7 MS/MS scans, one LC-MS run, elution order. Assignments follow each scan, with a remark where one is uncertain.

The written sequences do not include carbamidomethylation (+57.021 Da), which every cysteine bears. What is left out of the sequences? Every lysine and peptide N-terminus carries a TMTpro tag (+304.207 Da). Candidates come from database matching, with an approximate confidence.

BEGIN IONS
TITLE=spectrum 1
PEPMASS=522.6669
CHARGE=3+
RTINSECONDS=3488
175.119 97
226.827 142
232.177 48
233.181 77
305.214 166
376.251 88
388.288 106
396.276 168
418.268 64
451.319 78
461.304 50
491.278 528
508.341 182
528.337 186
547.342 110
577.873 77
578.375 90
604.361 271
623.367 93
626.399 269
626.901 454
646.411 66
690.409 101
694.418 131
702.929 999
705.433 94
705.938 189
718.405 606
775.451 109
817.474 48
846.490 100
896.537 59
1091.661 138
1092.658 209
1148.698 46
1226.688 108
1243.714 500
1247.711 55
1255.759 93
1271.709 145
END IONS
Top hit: LQ(deam)VEAIKR - strong
Mods: deamidation on Q2; Explained intensity: 12%
Peak annotations:
y1	175.119
cleaved tag	305.214
y4^2	396.276
b2	547.342
b3	646.411
b4	775.451
b5	846.490
y7	1148.698

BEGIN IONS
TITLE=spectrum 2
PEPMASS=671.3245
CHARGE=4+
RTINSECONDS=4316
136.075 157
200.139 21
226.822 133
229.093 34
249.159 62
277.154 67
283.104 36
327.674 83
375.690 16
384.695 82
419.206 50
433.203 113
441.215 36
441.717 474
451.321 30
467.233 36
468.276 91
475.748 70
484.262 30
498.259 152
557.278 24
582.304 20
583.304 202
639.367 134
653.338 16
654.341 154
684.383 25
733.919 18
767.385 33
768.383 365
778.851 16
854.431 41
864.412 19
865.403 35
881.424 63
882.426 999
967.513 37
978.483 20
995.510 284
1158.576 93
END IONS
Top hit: GYGGNAGRNYQPDGSLDAAEAHR selected as M+2 - weak
Peak annotations:
Y immonium	136.075
y6^2	327.674
y5	583.304
y6	654.341
b7-17	864.412

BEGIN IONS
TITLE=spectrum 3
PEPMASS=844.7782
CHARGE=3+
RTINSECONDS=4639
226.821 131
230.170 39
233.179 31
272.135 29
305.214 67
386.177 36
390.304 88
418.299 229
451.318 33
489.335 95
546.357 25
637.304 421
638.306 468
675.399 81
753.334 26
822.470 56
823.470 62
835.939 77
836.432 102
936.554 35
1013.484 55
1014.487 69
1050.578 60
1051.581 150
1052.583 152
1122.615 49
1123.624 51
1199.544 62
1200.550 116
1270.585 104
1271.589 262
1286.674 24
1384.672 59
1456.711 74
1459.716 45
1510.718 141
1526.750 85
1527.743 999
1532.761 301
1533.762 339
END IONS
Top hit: NQIQFFDPQQMEAAQK selected as M+1 - weak
Peak annotations:
cleaved tag	305.214
y1	451.318
b10-18	1532.761
b10-17	1533.762

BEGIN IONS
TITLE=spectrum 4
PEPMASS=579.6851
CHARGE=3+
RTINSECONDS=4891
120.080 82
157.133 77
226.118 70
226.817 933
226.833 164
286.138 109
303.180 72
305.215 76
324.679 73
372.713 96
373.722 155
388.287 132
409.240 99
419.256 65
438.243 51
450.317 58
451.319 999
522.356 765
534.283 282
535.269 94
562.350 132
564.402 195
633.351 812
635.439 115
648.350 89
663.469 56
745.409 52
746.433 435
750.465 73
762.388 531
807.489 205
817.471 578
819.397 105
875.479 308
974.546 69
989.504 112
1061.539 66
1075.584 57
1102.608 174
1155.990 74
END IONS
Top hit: NN(deam)VLALGDLAK - strong
Mods: deamidation on N2; Explained intensity: 54%
Peak annotations:
internal LGD	286.138
cleaved tag	305.215
b1	419.256
y1	451.319
y2	522.356
b2	534.283
b3	633.351
y3	635.439
b4	746.433
y4	750.465
y5	807.489
b5	817.471
b8	1102.608

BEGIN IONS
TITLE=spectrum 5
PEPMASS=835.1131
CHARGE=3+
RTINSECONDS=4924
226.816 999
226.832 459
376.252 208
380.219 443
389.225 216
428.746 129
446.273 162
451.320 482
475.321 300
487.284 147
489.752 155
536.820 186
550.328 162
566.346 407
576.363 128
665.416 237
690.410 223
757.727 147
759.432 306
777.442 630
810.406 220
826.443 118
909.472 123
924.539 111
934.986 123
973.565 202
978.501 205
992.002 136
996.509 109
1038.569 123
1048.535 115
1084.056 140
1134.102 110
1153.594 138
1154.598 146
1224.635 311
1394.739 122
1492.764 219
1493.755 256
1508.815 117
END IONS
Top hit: NNW(kyn)SVSIAVADDGGHLLALSR - very weak
Peak annotations:
y4	446.273
b4	810.406
b5	909.472
b6-18	978.501
b6	996.509
y10	1038.569
y11	1153.594
y11+i	1154.598
y12	1224.635
y14	1394.739

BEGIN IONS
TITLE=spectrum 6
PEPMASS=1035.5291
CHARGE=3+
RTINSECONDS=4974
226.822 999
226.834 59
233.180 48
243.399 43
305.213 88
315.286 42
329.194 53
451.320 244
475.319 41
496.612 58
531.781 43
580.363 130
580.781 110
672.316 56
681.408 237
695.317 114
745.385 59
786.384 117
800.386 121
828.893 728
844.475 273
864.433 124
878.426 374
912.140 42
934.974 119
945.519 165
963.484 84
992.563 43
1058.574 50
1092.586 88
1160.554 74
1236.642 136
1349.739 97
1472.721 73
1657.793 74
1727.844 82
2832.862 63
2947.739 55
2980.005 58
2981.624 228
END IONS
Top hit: YRYEEDNS(fo)PLGVIGSFTYTEK - strong
Mods: formylation on S8; Explained intensity: 56%
Peak annotations:
cleaved tag	305.213
y1	451.320
y2	580.363
b6^2	580.781
y3	681.408
b8^2	695.317
b10^2	800.386
b11^2	828.893
y4	844.475
b12^2	878.426
b13^2	934.974
y5	945.519
b14^2	963.484
y6	1092.586
b6	1160.554
y8	1236.642
y9	1349.739

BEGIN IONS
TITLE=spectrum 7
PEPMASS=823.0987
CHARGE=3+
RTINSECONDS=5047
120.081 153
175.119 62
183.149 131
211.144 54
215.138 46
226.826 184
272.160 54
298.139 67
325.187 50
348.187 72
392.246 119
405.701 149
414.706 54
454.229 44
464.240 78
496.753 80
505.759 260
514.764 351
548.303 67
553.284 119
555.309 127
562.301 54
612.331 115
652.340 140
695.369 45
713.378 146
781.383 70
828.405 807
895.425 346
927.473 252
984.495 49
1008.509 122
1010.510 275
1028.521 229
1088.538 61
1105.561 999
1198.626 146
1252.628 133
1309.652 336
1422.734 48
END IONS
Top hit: NEYEAVLESYHRIGLN(deam)VR - weak; NEYEAVLESYHRIGLNVR selected as M+1 - very weak
Deamidation and a 13C precursor both add about 1 Da.
Peak annotations, taking the likeliest candidate:
y1	175.119
b2	548.303
b6	1010.510
b16-18^2	1088.538
y10-17	1198.626
b8	1252.628

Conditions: The peptides come from proteins digested with trypsin. Analysis was carried out on Orbitrap Fusion Lumos.